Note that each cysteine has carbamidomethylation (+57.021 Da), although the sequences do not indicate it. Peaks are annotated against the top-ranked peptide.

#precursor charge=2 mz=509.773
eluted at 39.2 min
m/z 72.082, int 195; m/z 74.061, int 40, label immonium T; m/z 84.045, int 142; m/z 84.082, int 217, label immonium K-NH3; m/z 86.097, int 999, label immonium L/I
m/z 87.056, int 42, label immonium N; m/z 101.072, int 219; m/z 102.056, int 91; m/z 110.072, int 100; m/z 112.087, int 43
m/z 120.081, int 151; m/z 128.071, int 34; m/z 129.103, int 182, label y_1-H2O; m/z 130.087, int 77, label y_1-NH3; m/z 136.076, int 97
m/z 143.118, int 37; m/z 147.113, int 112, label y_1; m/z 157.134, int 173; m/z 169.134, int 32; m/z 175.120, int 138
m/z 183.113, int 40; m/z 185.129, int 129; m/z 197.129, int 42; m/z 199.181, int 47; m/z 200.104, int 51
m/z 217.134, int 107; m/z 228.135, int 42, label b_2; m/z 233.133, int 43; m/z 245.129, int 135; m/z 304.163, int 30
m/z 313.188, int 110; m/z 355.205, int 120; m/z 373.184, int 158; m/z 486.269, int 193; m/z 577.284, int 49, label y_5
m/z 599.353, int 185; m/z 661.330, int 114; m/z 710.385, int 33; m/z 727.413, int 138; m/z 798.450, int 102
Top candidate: LNTIIDSDK
Confidence: 90%
Other candidates: none
Mods: none
Chemical formula: C43H75N11O17
Theoretical neutral mass: 1017.5342 Da
Matched intensity: 35%
Source protein: ATP-binding cassette sub-family C member 4 (ABCC4, O15439)
Protein positions: 1235-1243
Organism: Homo sapiens
Observed mass: 1017.531 Da

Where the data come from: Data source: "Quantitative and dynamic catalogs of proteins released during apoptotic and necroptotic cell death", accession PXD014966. organism=Homo sapiens. Conditions of this sample: time: 7 h; method: label-free. Digestion of the proteins employed trypsin. The technique used to fragment the peptides was HCD.